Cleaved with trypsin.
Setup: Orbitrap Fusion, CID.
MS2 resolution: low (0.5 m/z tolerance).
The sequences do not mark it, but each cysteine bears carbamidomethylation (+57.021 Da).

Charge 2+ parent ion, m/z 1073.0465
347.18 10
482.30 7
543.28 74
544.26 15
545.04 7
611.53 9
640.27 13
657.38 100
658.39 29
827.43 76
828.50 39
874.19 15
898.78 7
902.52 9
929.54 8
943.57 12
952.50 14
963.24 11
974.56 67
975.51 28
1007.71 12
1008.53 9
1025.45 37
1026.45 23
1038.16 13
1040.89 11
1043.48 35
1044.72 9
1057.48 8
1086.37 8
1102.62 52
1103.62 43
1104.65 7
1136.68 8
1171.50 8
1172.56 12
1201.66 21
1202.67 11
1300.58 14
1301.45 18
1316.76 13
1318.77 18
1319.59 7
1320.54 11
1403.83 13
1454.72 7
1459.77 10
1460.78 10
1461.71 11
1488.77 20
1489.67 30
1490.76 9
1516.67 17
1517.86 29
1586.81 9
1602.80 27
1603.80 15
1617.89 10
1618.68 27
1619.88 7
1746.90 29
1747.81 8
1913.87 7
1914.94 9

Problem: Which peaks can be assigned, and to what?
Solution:
347.18 → y3+ +DGR
543.28 → y5+ +PV
657.38 → y6+ +N
827.43 → y8+ +GI
974.56 → y9+ +F
1102.62 → y10+ +Q
1201.66 → y11+ +V
1459.77 → y14+ +GSN
1516.67 → y15+ +G
1617.89 → y16+ +T
1746.90 → y17+ +E
874.19 → y17++
1043.48 → b11+
1171.50 → b12+ +Q
1318.77 → b13+ +F
1488.77 → b15+ +GI
1602.80 → b16+ +N
1913.87 → b19+ +PVD
640.27 → y6-NH3+
1025.45 → b11-H2O+
1300.58 → b13-H2O+
544.26 → y5+ 13C
828.50 → y8+ 13C
975.51 → y9+ 13C
1026.45 → b11-H2O+ 13C
1103.62 → y10+ 13C
1202.67 → y11+ 13C
1319.59 → b13+ 13C
1460.78 → y14+ 13C
1603.80 → b16+ 13C
1747.81 → y17+ 13C
1914.94 → b19+ 13C

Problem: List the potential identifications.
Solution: EIGVETGGSNVQFGINPVDGR
Probability: 0.99
Runners-up: none found

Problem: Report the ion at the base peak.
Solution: That peak, m/z 657.38, is y6+: the last 6 residues (NPVDGR), charge 1+.